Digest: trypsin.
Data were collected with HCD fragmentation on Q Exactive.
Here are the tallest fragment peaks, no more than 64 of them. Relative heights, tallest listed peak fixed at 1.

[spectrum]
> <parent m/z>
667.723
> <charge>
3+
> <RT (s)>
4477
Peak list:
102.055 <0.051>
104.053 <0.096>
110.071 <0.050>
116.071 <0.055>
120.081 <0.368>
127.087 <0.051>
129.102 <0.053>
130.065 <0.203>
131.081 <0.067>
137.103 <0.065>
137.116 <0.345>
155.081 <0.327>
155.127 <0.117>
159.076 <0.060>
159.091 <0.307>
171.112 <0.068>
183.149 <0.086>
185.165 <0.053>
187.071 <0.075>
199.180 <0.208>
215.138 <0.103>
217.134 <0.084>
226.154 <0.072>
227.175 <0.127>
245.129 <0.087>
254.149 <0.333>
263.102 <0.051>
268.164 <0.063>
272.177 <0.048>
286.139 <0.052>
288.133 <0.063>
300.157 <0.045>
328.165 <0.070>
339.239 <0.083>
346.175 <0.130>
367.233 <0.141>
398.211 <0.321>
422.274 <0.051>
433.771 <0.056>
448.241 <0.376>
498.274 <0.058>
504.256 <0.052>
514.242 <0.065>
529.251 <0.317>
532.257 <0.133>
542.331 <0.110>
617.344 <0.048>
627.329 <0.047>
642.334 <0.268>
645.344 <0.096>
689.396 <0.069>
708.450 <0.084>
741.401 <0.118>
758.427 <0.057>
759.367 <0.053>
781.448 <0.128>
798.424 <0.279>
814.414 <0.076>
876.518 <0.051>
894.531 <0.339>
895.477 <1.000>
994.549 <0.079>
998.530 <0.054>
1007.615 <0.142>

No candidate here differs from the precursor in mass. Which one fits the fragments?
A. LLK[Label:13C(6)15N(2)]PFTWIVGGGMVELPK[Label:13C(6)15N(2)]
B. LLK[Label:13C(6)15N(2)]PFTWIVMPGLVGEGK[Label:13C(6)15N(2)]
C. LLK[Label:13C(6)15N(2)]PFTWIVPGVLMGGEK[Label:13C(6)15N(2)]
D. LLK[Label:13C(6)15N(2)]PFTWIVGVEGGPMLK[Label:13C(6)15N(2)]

Candidate C.

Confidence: firm, 99%
Annotation: {"155.127": "y(1)+", "398.211": "y(4)+", "529.251": "y(5)+", "642.334": "y(6)+", "741.401": "y(7)+", "798.424": "y(8)+", "895.477": "y(9)+", "448.241": "y(9)++", "994.549": "y(10)+", "227.175": "b(2)+", "708.450": "b(6)+", "894.531": "b(7)+", "1007.615": "b(8)+", "137.116": "y(1)-H2O+", "876.518": "b(7)-H2O+", "199.180": "a(2)+", "127.087": "PG-CO internal", "155.081": "PG internal", "159.076": "GE-CO internal", "187.071": "GE internal", "217.134": "PF-CO internal", "245.129": "PF internal", "254.149": "VPG internal", "288.133": "TW internal", "328.165": "PFT-H2O internal", "346.175": "PFT internal", "367.233": "IVPG internal", "498.274": "PGVLM internal", "532.257": "PFTW internal", "102.055": "immonium E", "104.053": "immonium M", "120.081": "immonium F", "159.091": "immonium W"}